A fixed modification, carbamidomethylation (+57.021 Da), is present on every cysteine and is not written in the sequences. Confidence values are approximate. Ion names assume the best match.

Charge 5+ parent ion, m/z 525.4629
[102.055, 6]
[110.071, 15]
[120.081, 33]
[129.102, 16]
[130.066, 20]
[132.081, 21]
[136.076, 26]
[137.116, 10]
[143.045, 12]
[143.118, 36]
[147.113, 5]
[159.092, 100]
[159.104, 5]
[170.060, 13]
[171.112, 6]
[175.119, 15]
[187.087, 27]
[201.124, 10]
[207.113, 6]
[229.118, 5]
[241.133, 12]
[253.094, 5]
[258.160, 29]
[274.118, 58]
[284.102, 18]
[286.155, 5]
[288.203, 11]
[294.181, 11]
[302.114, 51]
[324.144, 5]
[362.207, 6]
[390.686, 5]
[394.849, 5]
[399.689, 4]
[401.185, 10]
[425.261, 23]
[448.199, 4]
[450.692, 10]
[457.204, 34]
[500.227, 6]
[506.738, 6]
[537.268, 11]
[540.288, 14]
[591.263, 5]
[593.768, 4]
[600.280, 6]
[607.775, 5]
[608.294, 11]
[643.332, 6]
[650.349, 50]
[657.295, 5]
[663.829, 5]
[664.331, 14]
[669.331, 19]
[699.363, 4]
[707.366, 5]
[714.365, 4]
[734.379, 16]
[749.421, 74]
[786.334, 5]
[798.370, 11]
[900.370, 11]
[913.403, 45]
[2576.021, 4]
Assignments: y1 (175.119); y2 (288.203); y3 (425.261); y4 (540.288); y5 (669.331); y6 (798.370); y6^2 (399.689); y7 (913.403); y7^2 (457.204); y8^2 (506.738); b2 (171.112); b5 (608.294); b11^2 (663.829); y6-18^2 (390.686); y7-18^2 (448.199); b5-17 (591.263); a2 (143.118); int TFL (362.207); immonium E (102.055); immonium H (110.071); immonium F (120.081); immonium W (159.092)
Peptide call: GIWHNDNKTFLVWVN(deam)EEDHLR 99%
Mods: deamidation on N15 | Formula: C119H171N33O35 | Precursor error: +6.3 ppm | Bonds covered: 11 of 20 | Protein's organism: Homo sapiens | Precursor neutral mass: 2622.278 Da

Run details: The sample comes from Homo sapiens. Sample details: material: prostate tissue, FFPE radical prostatectomy; extract: whole cell protein extract, FASP digest; method: super-SILAC spike-in, SAX fractionation, Q Exactive. The peptides result from digestion with trypsin. Fragmentation type: HCD.